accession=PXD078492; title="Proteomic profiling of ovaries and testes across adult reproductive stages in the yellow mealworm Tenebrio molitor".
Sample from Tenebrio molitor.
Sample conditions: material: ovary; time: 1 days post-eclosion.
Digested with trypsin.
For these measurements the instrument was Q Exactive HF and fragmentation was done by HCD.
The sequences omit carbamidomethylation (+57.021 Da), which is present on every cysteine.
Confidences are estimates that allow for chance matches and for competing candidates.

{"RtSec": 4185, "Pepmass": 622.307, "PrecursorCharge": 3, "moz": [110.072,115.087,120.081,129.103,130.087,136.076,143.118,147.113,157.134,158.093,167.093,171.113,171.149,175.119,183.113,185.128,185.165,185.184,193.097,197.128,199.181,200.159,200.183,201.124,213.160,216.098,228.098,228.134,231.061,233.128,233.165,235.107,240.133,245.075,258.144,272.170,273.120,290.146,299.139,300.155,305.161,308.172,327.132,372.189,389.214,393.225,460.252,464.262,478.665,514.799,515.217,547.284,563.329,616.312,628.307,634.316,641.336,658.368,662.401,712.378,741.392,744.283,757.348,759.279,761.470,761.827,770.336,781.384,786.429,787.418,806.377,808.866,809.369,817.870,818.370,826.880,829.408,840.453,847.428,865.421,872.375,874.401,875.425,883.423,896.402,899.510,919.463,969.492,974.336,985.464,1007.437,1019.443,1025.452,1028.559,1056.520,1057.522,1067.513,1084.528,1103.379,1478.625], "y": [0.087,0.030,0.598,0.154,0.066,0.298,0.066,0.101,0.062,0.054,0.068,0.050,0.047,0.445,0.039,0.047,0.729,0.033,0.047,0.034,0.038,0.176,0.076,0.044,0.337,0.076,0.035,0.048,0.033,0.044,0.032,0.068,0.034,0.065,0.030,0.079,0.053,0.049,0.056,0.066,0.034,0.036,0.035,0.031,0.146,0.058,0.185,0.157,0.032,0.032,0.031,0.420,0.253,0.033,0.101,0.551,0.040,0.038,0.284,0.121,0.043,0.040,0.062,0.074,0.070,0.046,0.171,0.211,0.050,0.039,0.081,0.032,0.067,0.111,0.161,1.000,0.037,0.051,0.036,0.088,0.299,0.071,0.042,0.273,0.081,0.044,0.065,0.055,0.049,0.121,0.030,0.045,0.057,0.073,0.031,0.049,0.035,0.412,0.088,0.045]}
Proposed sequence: VLLNREDEDFSSAVDR
Match probability: 0.99
Competing matches: none
Modifications: none
Formula: C78H125N23O30
Share of listed intensity explained: 57%
Cleavages seen: 12 of 15
From protein: Exuperantia SAM-like domain-containing protein (GEV33_010112, A0A8J6L705)
Location: 189-204
Protein's organism: Tenebrio molitor
Stretches of unproven order: N4-D7
Peak assignments: immonium F = 120.08 | AV-28 internal = 143.12 | y1-17 = 158.09 | AV internal = 171.11 | y1 = 175.12 | a2 = 185.17 | b2 = 213.16 | LN internal = 228.13 | FS internal = 235.11 | SAV-18 internal = 240.13 | ED internal = 245.08 | SAV internal = 258.14 | y2-17 = 273.12 | y2 = 290.15 | y3-17 = 372.19 | y3 = 389.21 | y4 = 460.25 | NRED internal = 515.22 | y5 = 547.28 | y6 = 634.32 | y13-17^2 = 761.83 | y13^2 = 770.34 | y7 = 781.38 | y14-18^2 = 817.87 | y14-17^2 = 818.37 | y14^2 = 826.88 | b7 = 840.45 | y15^2 = 883.42 | b8 = 969.49 | y9-18 = 1007.44 | y9 = 1025.45 | b9 = 1084.53